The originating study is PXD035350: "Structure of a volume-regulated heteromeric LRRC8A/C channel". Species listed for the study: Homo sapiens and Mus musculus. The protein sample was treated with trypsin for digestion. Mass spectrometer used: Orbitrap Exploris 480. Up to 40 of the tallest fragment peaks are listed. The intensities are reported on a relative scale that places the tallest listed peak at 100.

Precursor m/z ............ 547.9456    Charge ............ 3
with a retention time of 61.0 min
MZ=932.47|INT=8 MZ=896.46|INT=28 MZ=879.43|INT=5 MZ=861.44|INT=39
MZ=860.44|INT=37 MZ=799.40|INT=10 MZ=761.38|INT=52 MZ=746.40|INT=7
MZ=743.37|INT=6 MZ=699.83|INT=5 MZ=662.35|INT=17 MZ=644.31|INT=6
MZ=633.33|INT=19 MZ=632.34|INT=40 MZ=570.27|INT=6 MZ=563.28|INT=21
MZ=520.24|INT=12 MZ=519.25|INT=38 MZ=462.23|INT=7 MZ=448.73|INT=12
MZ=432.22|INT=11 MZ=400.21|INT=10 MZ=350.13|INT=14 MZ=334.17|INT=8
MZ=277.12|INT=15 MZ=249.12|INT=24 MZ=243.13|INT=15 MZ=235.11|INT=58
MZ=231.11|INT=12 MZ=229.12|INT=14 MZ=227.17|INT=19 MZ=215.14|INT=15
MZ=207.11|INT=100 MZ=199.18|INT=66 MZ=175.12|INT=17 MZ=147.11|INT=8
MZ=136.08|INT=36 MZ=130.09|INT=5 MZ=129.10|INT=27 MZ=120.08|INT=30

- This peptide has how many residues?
  It contains 14 residues.

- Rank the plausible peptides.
  ILEFENPHVTSNNK [99%]

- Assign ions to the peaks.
  - immonium F, 120.08
- y1-H2O, 129.10
- y1-NH3, 130.09
- y1, 147.11
- a2, 199.18
- b2, 227.17
- y7²⁺, 400.21
- y8²⁺, 448.73
- y4, 462.23
- y5, 563.28
- y10²⁺, 570.27
- y6, 662.35
- y7, 799.40
- y8-NH3, 879.43
- y8, 896.46

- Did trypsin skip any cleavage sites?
  None present.